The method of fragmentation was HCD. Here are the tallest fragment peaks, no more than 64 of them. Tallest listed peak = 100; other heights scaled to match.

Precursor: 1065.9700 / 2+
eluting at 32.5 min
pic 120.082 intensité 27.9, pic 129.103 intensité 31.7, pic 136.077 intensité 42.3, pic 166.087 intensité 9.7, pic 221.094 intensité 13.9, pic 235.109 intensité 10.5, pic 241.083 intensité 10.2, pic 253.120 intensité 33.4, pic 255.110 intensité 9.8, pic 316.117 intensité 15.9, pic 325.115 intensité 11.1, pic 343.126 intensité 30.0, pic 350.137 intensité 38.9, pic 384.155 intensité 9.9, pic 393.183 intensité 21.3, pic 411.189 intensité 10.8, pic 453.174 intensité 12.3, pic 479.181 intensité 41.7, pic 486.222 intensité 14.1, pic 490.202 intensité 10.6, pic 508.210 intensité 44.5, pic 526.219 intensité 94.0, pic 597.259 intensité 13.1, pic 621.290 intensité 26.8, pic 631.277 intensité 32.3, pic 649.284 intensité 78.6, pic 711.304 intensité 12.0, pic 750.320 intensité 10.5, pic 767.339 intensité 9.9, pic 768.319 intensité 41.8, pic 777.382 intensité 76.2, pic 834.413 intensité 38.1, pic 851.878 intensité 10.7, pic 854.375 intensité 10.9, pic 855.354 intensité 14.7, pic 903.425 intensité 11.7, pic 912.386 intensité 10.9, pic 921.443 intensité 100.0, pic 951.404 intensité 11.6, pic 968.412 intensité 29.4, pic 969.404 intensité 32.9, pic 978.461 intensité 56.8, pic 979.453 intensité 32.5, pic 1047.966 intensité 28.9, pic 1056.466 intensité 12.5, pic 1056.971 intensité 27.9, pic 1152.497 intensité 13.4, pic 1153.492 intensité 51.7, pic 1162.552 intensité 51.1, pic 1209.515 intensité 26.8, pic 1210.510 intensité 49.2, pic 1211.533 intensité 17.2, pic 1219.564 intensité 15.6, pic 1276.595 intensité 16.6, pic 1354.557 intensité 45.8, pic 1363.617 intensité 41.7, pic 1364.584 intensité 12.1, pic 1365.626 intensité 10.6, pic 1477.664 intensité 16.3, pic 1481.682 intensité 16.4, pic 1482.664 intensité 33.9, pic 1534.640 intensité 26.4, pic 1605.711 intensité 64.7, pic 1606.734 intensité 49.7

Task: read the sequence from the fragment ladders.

In neutral form, the 2+ precursor at m/z 1065.9700 has a mass of 2129.925 Da.

y ions: C-terminus first, starting mass water plus a proton (19.018):
y1 166.087: +147.069 = F
y2 253.120: +87.033 = S
y4 411.189: +158.069 = a gap consistent with A + S, or G + T
y5 526.219: +115.030 = perhaps D
y6 597.259: +71.040 = A
y 711.304: +114.045 = perhaps N, or G + G
y 768.319: +57.015 = G
y 855.354: +87.035 = S
y 912.386: +57.032 = G
y 969.404: +57.018 = G
y 1153.492: +184.088 = a gap consistent with P + S
y 1210.510: +57.018 = G
y 1354.557: +144.047 = a gap consistent with G + S
y 1482.664: +128.107 = K
Subtract the last y ion from the whole peptide (MH+): 648.27 = an unassigned stretch

b ions in order from the N-terminus, measured from a proton (1.007):
b2 221.094: +220.087 = a gap consistent with G + Y
b3 350.137: +129.043 = E
b4 479.181: +129.044 = E
b6 649.284: +170.103 = a gap consistent with A + V, or G + L/I
b7 777.382: +128.098 = K
b8 834.413: +57.031 = G
b9 921.443: +87.030 = S
b10 978.461: +57.018 = G
b12 1162.552: +184.091 = a gap consistent with P + S
b13 1219.564: +57.012 = G
b14 1276.595: +57.031 = G
b15 1363.617: +87.022 = S
b 1477.664: +114.047 = perhaps N, or G + G
b 1605.711: +128.047 = a gap consistent with Q, or A + G

Given the precursor mass, the b ion at 1477.664 and the y ion at 711.304 break bonds that are 57.03 apart: G
Given the precursor mass, the b ion at 1477.664 and the y ion at 597.259 break bonds that are 57.02 apart: G

What the steps support is [gap 220.087]EE[gap 170.103]KGSG[gap 184.091]GGSGGGA[gap 115.030][gap 158.069]SF; they leave the rest open.

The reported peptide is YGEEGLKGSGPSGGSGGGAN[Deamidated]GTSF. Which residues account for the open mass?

220.087 = YG (calculated 220.085)
170.103 = GL (calculated 170.106)
184.091 = PS (calculated 184.085)
115.030 = N[Deamidated] (calculated 115.027)
158.069 = GT (calculated 158.069)
The peptide's calculated mass is 2129.914 Da.

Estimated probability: 99%
Fragment assignments: 921.443 = b(9), 526.219 = y(5), 649.284 = b(6), 777.382 = b(7), 1605.711 = b(19), 978.461 = b(10), 1153.492 = y(14), 1162.552 = b(12), 1210.510 = y(15), 1354.557 = y(17), 508.210 = y(5)-H2O, 136.077 = Y immonium, 768.319 = y(9), 479.181 = b(4), 1363.617 = b(15), 350.137 = b(3), 834.413 = b(8), 1482.664 = y(18), 253.120 = y(2), 969.404 = y(12), 631.277 = b(6)-H2O, 120.082 = F immonium, 1056.971 = parent-H2O²⁺, 621.290 = a(6), 393.183 = y(4)-H2O, 1276.595 = b(14), 1477.664 = b(17), 316.117 = int(GEE), 1219.564 = b(13), 855.354 = y(10), 221.094 = b(2), 597.259 = y(6), 711.304 = y(8), 903.425 = b(9)-H2O, 951.404 = y(12)-H2O, 912.386 = y(11), 411.189 = y(4), 851.878 = b(20)-H2O²⁺, 235.109 = y(2)-H2O, 750.320 = y(9)-H2O, 166.087 = y(1)